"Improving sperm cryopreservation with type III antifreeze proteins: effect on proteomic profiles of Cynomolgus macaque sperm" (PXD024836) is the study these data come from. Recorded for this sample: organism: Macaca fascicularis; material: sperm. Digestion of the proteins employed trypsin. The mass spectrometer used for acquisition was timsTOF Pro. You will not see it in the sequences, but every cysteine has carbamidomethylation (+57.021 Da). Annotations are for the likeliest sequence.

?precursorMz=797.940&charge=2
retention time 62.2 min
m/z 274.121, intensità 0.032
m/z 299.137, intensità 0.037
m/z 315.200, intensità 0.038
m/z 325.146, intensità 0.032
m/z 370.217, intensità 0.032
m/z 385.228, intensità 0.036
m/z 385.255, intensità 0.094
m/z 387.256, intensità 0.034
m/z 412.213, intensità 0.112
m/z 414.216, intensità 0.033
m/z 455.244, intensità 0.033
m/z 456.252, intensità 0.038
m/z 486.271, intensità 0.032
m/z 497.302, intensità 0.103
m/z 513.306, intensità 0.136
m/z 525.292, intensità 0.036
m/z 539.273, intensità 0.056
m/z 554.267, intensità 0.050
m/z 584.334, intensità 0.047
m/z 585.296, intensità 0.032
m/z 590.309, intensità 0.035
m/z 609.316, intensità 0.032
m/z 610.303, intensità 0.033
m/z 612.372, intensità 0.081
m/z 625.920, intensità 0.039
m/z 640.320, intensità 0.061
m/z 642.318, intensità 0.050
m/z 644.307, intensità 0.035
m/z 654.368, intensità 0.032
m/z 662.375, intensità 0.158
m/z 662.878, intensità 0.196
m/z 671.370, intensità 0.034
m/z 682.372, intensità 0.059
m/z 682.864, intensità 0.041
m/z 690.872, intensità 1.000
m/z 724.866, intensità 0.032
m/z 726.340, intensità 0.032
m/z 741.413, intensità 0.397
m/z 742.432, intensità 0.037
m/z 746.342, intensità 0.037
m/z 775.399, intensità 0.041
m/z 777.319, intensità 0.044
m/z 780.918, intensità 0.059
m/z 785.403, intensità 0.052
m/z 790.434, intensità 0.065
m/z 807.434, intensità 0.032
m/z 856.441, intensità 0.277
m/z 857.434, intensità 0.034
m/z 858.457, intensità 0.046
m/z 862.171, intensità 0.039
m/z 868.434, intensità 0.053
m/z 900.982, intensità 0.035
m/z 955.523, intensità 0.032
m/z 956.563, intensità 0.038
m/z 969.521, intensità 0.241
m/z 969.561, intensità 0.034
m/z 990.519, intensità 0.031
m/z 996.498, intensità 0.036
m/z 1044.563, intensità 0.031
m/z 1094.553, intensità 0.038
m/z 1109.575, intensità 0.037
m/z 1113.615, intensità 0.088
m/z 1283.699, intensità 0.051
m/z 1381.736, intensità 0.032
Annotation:
| m/z | ion |
|---|---|
| 385.255 | y3 |
| 513.306 | y4 |
| 612.372 | y5 |
| 741.413 | y6 |
| 856.441 | y7 |
| 969.521 | y8 |
| 1283.699 | y11 |
| 690.872 | y12(2+) |
| 590.309 | y10-17(2+) |
| 609.316 | b6-17 |
| 412.213 | internal IPSN |
| 525.292 | internal PSNLL |
| 640.320 | internal PSNLLD |
First choice: TIPSNLLDEVQLPR (0.99)
Chemical formula: C70H119N19O23
Intensity explained: 52%
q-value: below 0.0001